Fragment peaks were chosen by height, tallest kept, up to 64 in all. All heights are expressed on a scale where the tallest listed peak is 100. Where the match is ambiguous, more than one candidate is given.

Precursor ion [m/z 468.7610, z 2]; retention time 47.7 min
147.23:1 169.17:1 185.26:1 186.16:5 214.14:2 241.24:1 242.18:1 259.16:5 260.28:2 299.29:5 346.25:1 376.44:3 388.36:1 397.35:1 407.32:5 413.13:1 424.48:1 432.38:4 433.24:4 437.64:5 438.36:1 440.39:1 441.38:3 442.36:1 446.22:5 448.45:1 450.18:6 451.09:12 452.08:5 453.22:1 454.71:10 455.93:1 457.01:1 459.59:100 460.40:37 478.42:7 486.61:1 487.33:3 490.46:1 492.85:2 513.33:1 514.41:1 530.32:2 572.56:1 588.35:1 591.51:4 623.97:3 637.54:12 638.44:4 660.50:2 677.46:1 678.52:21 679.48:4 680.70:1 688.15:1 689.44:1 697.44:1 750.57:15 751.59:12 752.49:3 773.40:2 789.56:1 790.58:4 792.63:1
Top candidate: (cam)-SNSLAFIK [high]
Modified residues: carbamidomethylation on the N-terminus; Precursor mass error: -0.2 ppm; Backbone bonds with an ion: 6 of 7; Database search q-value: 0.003; Protein's organism: Mus musculus; Measured neutral mass: 935.507 Da
Peaks accounted for: {"260.28": "y2", "407.32": "y3", "478.42": "y4", "591.51": "y5", "678.52": "y6", "259.16": "b2", "530.32": "b5", "790.58": "b7", "441.38": "b4-18", "459.59": "parent-18^2+", "679.48": "y6 13C"}

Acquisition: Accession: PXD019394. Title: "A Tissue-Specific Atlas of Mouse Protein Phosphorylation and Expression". Species: Mus musculus. Sample conditions: run type: fraction series; material: brain; extract: whole proteome, in-gel tryptic digest; fraction: 1. Proteolysis was carried out with trypsin. Acquired on LTQ Orbitrap with CID. Fragment m/z values are accurate only to about 0.5.